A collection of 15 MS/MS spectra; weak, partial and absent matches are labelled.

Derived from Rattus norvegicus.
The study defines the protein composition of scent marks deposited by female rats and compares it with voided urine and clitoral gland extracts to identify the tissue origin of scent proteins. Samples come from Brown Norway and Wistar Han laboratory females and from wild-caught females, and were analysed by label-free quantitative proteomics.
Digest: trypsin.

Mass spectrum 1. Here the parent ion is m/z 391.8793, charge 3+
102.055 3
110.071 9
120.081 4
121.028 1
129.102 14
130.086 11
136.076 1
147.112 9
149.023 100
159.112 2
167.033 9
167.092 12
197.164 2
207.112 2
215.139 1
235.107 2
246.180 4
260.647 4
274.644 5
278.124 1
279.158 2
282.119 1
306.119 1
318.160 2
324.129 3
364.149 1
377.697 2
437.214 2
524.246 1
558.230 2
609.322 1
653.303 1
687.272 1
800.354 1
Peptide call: KIEH[Carbamidomethyl]SFEVK, doubtful; KIE[Carbamidomethyl]HSFEVK, doubtful
Localization is not certain.
What each peak is (top candidate): y1 = 147.11, y2 = 246.18, y5 = 609.32, y1-H2O = 129.10, y1-NH3 = 130.09, b4-NH3++ = 274.64, b5-NH3++ = 318.16, SFE internal = 364.15, IEH[Carbamidomethyl] internal = 437.21, IEH[Carbamidomethyl]S internal = 524.25, EH[Carbamidomethyl]SF internal = 558.23, E immonium = 102.06, H immonium = 110.07, F immonium = 120.08

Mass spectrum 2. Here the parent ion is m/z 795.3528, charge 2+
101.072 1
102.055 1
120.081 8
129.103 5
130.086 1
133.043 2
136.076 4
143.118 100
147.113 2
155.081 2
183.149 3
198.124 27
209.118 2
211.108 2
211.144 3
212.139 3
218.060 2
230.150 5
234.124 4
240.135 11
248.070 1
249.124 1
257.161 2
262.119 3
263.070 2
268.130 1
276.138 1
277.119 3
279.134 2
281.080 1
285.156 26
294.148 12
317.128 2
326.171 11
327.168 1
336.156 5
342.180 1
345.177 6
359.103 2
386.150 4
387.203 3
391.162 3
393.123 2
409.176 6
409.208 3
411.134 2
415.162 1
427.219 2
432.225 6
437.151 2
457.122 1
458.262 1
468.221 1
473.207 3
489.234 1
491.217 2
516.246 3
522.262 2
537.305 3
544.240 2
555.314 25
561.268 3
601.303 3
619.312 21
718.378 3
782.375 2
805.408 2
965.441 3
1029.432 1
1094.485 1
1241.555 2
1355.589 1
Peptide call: [Carbamidomethyl]-INFEC[Carbamidomethyl]SYPLDM[Oxidation]K, leaning
What each peak is: y1 = 147.11, y2 = 294.15, y3 = 409.18, y4 = 522.26, y5 = 619.31, y6 = 782.38, y8 = 1029.43, b2 = 285.16, b3 = 432.23, b4 = 561.27, y1-H2O = 129.10, y1-NH3 = 130.09, y2-CH4SO = 230.15, y2-H2O = 276.14, y2-NH3 = 277.12, y3-CH4SO = 345.18, y3-H2O = 391.16, y4-CH4SO = 458.26, y5-CH4SO = 555.31, y5-H2O = 601.30, y6-CH4SO = 718.38, y7-CH4SO = 805.41, y8-CH4SO = 965.44, y9-CH4SO = 1094.49, y10-CH4SO = 1241.56, y11-CH4SO = 1355.59, b2-NH3 = 268.13, b4-NH3 = 544.24, a1 = 143.12, a2 = 257.16, PL-CO internal = 183.15, PL internal = 211.14, NF-CO internal = 234.12, C[Carbamidomethyl]S internal = 248.07, NF internal = 262.12, DM[Oxidation] internal = 263.07, PLD internal = 326.17, C[Carbamidomethyl]SY-H2O internal = 393.12, C[Carbamidomethyl]SY internal = 411.13, FEC[Carbamidomethyl] internal = 437.15, PLDM[Oxidation] internal = 473.21, YPLD internal = 489.23, E immonium = 102.06, F immonium = 120.08, C(cam) immonium = 133.04, Y immonium = 136.08

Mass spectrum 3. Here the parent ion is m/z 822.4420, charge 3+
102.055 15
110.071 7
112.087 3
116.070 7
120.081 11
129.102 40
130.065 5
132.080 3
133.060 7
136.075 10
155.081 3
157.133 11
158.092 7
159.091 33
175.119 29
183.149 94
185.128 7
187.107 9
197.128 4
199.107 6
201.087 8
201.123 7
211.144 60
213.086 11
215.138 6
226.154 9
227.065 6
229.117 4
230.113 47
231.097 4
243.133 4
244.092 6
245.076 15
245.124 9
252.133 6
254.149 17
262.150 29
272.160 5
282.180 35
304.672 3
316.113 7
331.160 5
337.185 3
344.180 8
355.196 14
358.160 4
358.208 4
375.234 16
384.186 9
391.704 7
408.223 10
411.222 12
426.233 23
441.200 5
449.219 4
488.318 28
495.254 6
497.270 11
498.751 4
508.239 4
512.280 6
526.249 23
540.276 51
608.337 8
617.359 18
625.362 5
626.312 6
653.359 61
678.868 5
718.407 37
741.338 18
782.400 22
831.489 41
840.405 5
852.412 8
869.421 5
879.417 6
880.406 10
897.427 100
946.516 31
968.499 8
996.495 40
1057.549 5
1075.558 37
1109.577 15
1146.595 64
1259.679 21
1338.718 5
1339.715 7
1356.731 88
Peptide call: [Carbamidomethyl]-VPTANLEDVLPLAEDLTEILSR, leaning
What each peak is: y1 = 175.12, y2 = 262.15, y3 = 375.23, y4 = 488.32, y5 = 617.36, y6 = 718.41, y7 = 831.49, y8 = 946.52, y9 = 1075.56, y10 = 1146.60, y11 = 1259.68, y12 = 1356.73, y12++ = 678.87, b2 = 254.15, b3 = 355.20, b4 = 426.23, b5 = 540.28, b6 = 653.36, b7 = 782.40, b8 = 897.43, b9 = 996.50, b10 = 1109.58, y1-NH3 = 158.09, y2-NH3 = 245.12, y3-NH3 = 358.21, y9-H2O = 1057.55, y12-H2O = 1338.72, y12-NH3 = 1339.72, b3-H2O = 337.19, b4-H2O = 408.22, b8-H2O = 879.42, b8-NH3 = 880.41, a1 = 129.10, a2 = 226.15, a5 = 512.28, a6 = 625.36, a9 = 968.50, LA-CO internal = 157.13, LP-CO internal = 183.15, LA internal = 185.13, LT-H2O internal = 197.13, PT internal = 199.11, AE internal = 201.09, LS internal = 201.12, LP internal = 211.14, TE-H2O internal = 213.09, LT internal = 215.14, ED-H2O internal = 227.07, DL internal = 229.12, TE internal = 231.10, LE internal = 243.13, ED internal = 245.08, PLA internal = 282.18, AED internal = 316.11, LTE internal = 344.18, LED internal = 358.16, PTAN internal = 384.19, PLAE internal = 411.22, PTANL internal = 497.27, PLAED internal = 526.25, PTANLE internal = 626.31, E immonium = 102.06, R-NH3 immonium = 112.09

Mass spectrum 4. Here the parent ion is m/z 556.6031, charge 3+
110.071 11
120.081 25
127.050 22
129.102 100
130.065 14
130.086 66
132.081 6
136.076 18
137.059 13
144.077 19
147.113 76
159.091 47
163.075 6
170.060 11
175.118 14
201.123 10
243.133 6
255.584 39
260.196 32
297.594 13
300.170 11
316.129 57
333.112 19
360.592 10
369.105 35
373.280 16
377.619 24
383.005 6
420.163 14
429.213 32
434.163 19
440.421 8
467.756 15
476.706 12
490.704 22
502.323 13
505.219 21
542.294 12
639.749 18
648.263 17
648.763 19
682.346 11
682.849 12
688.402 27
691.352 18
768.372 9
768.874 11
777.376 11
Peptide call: NGDGKEDLIWEILK plus a calcium ion in place of two protons (+37.947 Da), site not determined, fairly confident
What each peak is: y1 = 147.11, y2 = 260.20, y3 = 373.28, y4 = 502.32, y5 = 688.40, y11++ = 691.35, y13++ = 777.38, b7++ = 377.62, b8++ = 434.16, b9++ = 490.70, b11++ = 648.26, y1-H2O = 129.10, y1-NH3 = 130.09, y11-H2O++ = 682.35, y13-H2O++ = 768.37, b7-NH3++ = 369.11, b11-NH3++ = 639.75, a2 = 144.08, EI internal = 243.13, IW internal = 300.17, WE internal = 316.13, IWE internal = 429.21, LIWE internal = 542.29, W immonium = 159.09, b11++ isotope = 648.76, y11-H2O++ isotope = 682.85, y13-H2O++ isotope = 768.87

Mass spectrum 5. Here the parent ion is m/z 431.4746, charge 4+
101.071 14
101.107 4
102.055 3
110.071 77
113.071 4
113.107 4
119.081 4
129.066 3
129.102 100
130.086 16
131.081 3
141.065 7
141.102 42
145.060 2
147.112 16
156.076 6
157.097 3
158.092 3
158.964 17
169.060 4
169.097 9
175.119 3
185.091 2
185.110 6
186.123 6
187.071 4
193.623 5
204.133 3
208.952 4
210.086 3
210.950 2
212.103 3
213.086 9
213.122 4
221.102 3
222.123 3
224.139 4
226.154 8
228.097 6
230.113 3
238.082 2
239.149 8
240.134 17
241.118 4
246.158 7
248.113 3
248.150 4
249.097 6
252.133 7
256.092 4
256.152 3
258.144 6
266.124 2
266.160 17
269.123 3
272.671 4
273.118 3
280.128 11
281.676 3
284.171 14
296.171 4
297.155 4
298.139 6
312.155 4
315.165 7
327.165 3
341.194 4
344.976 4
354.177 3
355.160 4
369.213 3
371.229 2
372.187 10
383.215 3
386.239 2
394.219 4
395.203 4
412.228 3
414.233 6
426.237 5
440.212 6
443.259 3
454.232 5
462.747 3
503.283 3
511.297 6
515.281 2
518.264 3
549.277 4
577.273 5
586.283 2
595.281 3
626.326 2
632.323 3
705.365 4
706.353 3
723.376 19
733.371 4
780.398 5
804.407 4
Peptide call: [Carbamidomethyl]-KEGVDGTQKPDVQHK, leaning; KEGVD[Carbamidomethyl]GTQKPDVQHK, doubtful
Localization is not certain.
What each peak is (top candidate): y1 = 147.11, y2 = 284.17, y3 = 412.23, y4 = 511.30, y4++ = 256.15, y5 = 626.33, y6 = 723.38, y7++ = 426.24, b1 = 186.12, b2 = 315.17, b3 = 372.19, b5 = 586.28, b10++ = 549.28, y1-H2O = 129.10, y1-NH3 = 130.09, y2-H2O = 266.16, y3-H2O = 394.22, y3-NH3 = 395.20, y6-H2O = 705.37, y6-NH3 = 706.35, b2-H2O = 297.16, b2-NH3 = 298.14, b3-H2O = 354.18, b3-NH3 = 355.16, b4-NH3 = 454.23, PDV internal = 312.16, PDVQ internal = 440.21, PDVQH internal = 577.27, Q immonium = 101.07, K immonium = 101.11, E immonium = 102.06, H immonium = 110.07

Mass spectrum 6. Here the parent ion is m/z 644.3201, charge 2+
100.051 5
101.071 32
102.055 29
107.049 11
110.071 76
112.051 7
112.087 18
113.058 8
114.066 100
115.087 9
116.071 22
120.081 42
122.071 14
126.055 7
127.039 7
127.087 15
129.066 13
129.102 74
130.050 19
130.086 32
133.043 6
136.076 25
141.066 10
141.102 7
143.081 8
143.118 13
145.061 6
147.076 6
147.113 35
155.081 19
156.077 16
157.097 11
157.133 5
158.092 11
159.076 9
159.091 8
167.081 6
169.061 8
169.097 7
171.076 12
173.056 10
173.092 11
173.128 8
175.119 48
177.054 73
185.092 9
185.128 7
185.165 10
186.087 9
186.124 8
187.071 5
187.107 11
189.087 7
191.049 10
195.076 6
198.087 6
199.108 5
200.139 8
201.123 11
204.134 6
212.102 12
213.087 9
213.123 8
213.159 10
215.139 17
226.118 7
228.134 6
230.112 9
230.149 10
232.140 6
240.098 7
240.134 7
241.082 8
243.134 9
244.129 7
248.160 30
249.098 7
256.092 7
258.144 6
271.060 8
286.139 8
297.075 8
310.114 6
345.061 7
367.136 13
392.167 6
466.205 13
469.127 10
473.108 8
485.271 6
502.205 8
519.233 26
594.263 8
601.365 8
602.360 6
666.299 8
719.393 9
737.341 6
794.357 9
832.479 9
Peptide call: [Carbamyl]-M[Oxidation]QHLEQTLTK, leaning
What each peak is: y1 = 147.11, y2 = 248.16, y6 = 719.39, y7 = 832.48, y8++ = 485.27, b1 = 191.05, y1-H2O = 129.10, y1-NH3 = 130.09, y2-H2O = 230.15, b3-CH4SO = 392.17, Q immonium = 101.07, E immonium = 102.06, H immonium = 110.07

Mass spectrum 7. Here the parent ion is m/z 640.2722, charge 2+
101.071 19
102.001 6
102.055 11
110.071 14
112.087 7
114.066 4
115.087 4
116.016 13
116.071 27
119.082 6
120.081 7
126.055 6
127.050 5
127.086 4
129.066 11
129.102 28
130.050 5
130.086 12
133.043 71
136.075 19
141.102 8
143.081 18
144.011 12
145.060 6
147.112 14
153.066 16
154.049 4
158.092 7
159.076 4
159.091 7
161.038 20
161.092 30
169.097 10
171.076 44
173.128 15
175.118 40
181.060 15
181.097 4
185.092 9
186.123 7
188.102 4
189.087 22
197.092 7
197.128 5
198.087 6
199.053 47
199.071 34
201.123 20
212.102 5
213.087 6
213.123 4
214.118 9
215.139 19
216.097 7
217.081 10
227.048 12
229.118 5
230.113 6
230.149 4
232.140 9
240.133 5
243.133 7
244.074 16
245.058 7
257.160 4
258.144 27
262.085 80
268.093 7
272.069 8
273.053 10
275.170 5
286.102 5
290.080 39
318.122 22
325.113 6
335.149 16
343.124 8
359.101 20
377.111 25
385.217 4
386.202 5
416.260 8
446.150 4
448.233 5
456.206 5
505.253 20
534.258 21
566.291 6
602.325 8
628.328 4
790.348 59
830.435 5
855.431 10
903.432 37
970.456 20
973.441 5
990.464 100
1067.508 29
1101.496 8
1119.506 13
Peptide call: C[Carbamidomethyl]ESLD[Dehydrated]STGLC[Carbamidomethyl]R, leaning; C[Carbamidomethyl]ESLDS[Dehydrated]TGLC[Carbamidomethyl]R, doubtful; C[Carbamidomethyl]ESLDST[Dehydrated]GLC[Carbamidomethyl]R, doubtful
Localization is not certain.
What each peak is (top candidate): y1 = 175.12, y2 = 335.15, y3 = 448.23, y4 = 505.25, y7 = 790.35, y8 = 903.43, y9 = 990.46, y10 = 1119.51, b2 = 290.08, b3 = 377.11, y1-NH3 = 158.09, y2-NH3 = 318.12, y9-NH3 = 973.44, y10-H2O = 1101.50, b2-H2O = 272.07, b3-H2O = 359.10, a1 = 133.04, a2 = 262.09, D[Dehydrated]ST-H2O internal = 268.09, D[Dehydrated]ST internal = 286.10, D[Dehydrated]STG internal = 343.12, E immonium = 102.06, R-NH3 immonium = 112.09

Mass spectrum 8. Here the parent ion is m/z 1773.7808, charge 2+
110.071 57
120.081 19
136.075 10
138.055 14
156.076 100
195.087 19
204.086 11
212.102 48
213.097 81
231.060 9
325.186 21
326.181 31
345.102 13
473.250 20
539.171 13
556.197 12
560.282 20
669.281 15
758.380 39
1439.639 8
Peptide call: DDNPNLPPFQRPEAEAMC[Carbamidomethyl]TSFQENPTSFLGH, fairly confident
PTMs: carbamidomethylation on C18
Organism: Rattus norvegicus
What each peak is: y1 = 156.08, y2 = 213.10, y3 = 326.18, y4 = 473.25, y5 = 560.28, y7 = 758.38, y25++ = 1439.64, b2 = 231.06, b3 = 345.10, b5 = 556.20, b6 = 669.28, y2-H2O = 195.09, b5-NH3 = 539.17, NP internal = 212.10, PNL internal = 325.19, H immonium = 110.07, F immonium = 120.08

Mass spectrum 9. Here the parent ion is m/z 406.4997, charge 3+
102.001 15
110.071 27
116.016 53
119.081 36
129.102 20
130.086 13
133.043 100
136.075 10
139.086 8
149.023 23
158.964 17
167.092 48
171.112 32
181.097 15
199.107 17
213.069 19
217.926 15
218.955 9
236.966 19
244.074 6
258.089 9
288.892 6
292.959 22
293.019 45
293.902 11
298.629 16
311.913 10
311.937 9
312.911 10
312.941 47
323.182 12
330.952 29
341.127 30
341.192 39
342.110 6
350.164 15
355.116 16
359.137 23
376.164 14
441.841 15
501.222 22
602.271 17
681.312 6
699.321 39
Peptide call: C[Carbamidomethyl]PTC[Carbamidomethyl]PTC[Carbamidomethyl]H[Carbamidomethyl]K, leaning
What each peak is: y2 = 341.19, y3 = 501.22, y4 = 602.27, y5 = 699.32, y5++ = 350.16, b2 = 258.09, b3 = 359.14, y1-H2O = 129.10, y1-NH3 = 130.09, y2-H2O = 323.18, y5-H2O = 681.31, b3-H2O = 341.13, a1 = 133.04, H immonium = 110.07

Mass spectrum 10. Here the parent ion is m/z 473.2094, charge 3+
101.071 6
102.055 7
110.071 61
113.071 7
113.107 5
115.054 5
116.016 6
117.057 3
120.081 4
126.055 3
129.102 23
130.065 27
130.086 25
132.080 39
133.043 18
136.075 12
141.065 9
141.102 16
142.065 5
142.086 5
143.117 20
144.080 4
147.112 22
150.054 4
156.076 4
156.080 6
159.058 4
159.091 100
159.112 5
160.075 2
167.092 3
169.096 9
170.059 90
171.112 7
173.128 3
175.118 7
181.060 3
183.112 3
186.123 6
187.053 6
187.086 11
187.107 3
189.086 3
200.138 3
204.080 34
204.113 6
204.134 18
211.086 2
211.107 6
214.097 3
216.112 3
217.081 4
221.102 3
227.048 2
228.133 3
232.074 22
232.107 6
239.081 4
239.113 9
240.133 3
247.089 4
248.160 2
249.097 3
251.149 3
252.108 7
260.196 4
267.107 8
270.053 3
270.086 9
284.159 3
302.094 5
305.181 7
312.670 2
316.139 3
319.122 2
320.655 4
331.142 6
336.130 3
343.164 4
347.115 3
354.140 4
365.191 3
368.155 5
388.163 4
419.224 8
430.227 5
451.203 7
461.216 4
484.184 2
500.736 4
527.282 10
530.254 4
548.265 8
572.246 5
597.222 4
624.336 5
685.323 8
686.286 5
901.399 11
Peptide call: WC[Carbamidomethyl]AVSEHENTK[Carbamidomethyl], doubtful; WC[Carbamidomethyl]AVSEHE[Carbamidomethyl]NTK, doubtful
Localization is not certain.
What each peak is (top candidate): y1 = 204.13, y2 = 305.18, y3 = 419.22, y4 = 548.27, y5 = 685.32, y5++ = 343.16, y7 = 901.40, y7++ = 451.20, y8++ = 500.74, b2 = 347.12, y1-H2O = 186.12, y1-NH3 = 187.11, y4-H2O = 530.25, a2 = 319.12, C[Carbamidomethyl]AV internal = 331.14, SEH-H2O internal = 336.13, SEH internal = 354.14, E immonium = 102.06, H immonium = 110.07, C(cam) immonium = 133.04, W immonium = 159.09

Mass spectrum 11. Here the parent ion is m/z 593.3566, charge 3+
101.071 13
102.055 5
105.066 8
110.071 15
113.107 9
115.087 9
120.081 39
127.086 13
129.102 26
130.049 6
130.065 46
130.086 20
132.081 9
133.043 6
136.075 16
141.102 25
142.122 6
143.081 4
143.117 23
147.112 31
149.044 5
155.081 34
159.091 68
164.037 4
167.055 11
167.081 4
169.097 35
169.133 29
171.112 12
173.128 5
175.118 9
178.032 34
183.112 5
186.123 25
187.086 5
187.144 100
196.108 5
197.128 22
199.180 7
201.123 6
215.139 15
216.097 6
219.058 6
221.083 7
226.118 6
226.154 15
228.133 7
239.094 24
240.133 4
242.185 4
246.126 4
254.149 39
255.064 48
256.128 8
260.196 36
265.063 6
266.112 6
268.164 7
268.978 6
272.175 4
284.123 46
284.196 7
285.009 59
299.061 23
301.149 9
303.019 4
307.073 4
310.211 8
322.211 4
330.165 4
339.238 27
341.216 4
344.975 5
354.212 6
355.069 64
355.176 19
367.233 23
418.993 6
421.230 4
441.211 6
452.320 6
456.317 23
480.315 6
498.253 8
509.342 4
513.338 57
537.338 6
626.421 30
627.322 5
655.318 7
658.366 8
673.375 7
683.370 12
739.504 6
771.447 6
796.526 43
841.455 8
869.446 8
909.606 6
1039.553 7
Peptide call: TIDK[Carbamidomethyl]PAWLGLLGPVIK, tentative; TID[Carbamidomethyl]KPAWLGLLGPVIK, doubtful
Localization is not certain.
What each peak is (top candidate): y1 = 147.11, y2 = 260.20, y4 = 456.32, y5 = 513.34, y6 = 626.42, y7 = 739.50, y8 = 796.53, y9 = 909.61, b2 = 215.14, b3 = 330.17, b6 = 683.37, b7 = 869.45, b9 = 1039.55, y1-H2O = 129.10, y1-NH3 = 130.09, y2-H2O = 242.19, b2-H2O = 197.13, b4-NH3 = 498.25, a2 = 187.14, a7 = 841.46, GPV internal = 254.15, LGP internal = 268.16, LGL internal = 284.20, PVI internal = 310.21, GLLG internal = 341.22, K[Carbamidomethyl]PA internal = 354.21, PAW internal = 355.18, LGPV internal = 367.23, W immonium = 159.09

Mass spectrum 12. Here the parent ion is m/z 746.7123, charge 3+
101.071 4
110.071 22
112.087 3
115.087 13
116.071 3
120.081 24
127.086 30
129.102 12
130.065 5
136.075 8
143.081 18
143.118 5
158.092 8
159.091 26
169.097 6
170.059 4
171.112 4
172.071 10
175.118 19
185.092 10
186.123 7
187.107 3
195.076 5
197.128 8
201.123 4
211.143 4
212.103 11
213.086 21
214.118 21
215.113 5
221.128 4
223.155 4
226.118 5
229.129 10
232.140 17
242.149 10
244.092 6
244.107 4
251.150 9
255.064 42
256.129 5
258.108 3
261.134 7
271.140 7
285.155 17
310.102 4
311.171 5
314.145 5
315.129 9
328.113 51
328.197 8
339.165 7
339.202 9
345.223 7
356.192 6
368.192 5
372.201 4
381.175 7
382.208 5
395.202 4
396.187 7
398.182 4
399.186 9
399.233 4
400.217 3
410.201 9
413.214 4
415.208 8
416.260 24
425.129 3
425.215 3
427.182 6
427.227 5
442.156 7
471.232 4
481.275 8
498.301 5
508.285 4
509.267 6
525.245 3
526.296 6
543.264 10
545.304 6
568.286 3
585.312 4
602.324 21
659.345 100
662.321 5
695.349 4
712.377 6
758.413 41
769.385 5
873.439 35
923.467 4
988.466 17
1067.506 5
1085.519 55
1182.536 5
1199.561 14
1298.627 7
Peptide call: none found

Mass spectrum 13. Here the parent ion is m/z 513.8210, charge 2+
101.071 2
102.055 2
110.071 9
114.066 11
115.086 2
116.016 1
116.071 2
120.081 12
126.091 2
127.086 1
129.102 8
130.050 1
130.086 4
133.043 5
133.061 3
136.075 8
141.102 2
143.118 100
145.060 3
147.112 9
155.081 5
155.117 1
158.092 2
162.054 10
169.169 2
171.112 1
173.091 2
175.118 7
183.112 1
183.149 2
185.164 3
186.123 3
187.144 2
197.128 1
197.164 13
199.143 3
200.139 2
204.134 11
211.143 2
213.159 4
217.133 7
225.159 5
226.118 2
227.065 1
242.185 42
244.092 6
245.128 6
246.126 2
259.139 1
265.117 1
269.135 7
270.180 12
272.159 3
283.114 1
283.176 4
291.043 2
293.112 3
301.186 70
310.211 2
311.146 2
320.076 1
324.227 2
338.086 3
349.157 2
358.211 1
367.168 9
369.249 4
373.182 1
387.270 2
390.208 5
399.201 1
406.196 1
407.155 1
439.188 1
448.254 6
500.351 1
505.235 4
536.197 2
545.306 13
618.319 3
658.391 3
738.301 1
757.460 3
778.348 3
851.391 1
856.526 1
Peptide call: [Carbamidomethyl]-LVVLPFPGK, fairly confident
PTMs: carbamidomethylation on the N-terminus
Organism: Rattus norvegicus
What each peak is: y1 = 147.11, y2 = 204.13, y3 = 301.19, y4 = 448.25, y5 = 545.31, y6 = 658.39, y7 = 757.46, y8 = 856.53, b1 = 171.11, b2 = 270.18, b3 = 369.25, y1-H2O = 129.10, y1-NH3 = 130.09, y2-H2O = 186.12, y3-H2O = 283.18, a1 = 143.12, a2 = 242.19, PG-CO internal = 127.09, PG internal = 155.08, LP-CO internal = 183.15, VL-CO internal = 185.16, VV internal = 199.14, LP internal = 211.14, VL internal = 213.16, PF-CO internal = 217.13, PF internal = 245.13, VLP internal = 310.21, LPF internal = 358.21, PFPG internal = 399.20, F immonium = 120.08

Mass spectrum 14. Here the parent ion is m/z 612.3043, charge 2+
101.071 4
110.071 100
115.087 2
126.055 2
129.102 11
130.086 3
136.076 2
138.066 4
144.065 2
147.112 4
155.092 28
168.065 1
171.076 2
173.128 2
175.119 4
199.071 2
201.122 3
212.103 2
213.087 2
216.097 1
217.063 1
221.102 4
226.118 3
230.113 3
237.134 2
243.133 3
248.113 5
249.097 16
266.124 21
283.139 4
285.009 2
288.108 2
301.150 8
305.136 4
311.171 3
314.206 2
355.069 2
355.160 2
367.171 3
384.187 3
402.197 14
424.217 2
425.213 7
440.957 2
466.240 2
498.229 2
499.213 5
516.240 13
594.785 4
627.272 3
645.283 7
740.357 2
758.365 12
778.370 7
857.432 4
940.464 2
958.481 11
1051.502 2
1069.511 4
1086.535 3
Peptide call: HQTVLENTN[Ammonia-loss]GK, leaning
What each peak is: y1 = 147.11, y3 = 301.15, y4 = 402.20, y5 = 516.24, y6 = 645.28, y7 = 758.37, y8 = 857.43, y9 = 958.48, y10 = 1086.54, b2 = 266.12, b3 = 367.17, b4 = 466.24, y1-H2O = 129.10, y1-NH3 = 130.09, y3-H2O = 283.14, y4-H2O = 384.19, y5-H2O = 498.23, y5-NH3 = 499.21, y6-H2O = 627.27, y7-H2O = 740.36, y9-H2O = 940.46, y10-NH3 = 1069.51, b2-H2O = 248.11, b2-NH3 = 249.10, TN[Ammonia-loss]-CO internal = 171.08, TV-CO internal = 173.13, TN[Ammonia-loss] internal = 199.07, TV internal = 201.12, QT-H2O internal = 212.10, NT internal = 216.10, QT internal = 230.11, LE internal = 243.13, TVL internal = 314.21, Q immonium = 101.07, H immonium = 110.07

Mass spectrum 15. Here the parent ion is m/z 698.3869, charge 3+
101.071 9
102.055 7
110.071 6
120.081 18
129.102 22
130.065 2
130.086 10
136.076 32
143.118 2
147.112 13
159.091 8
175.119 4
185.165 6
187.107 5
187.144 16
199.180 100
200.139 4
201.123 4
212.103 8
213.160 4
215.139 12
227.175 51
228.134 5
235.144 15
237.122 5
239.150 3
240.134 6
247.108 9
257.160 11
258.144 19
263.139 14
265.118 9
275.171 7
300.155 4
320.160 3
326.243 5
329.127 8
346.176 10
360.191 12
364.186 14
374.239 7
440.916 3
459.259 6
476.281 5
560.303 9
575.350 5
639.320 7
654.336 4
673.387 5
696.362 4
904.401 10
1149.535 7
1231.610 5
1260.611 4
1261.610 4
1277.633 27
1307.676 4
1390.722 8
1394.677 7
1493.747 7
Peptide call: LIVYTILPNEELIADVQK plus a sodium ion in place of a proton (+21.982 Da), site not determined, fairly confident
What each peak is: y1 = 147.11, y2 = 275.17, y3 = 374.24, y5 = 560.30, y6 = 673.39, y11 = 1277.63, y11++ = 639.32, y12 = 1390.72, b2 = 227.18, b3 = 326.24, b11 = 1307.68, y1-H2O = 129.10, y1-NH3 = 130.09, y2-H2O = 257.16, y2-NH3 = 258.14, y11-NH3 = 1260.61, a2 = 199.18, IV-CO internal = 185.17, TI-CO internal = 187.14, VQ-CO internal = 200.14, PN internal = 212.10, IV internal = 213.16, TI internal = 215.14, VQ internal = 228.13, VY-CO internal = 235.14, YT-CO internal = 237.12, YT-H2O internal = 247.11, VY internal = 263.14, YT internal = 265.12, IAD internal = 300.16, VYT-H2O internal = 346.18, VYT internal = 364.19, Q immonium = 101.07, E immonium = 102.06, Y immonium = 136.08, y11-NH3 isotope = 1261.61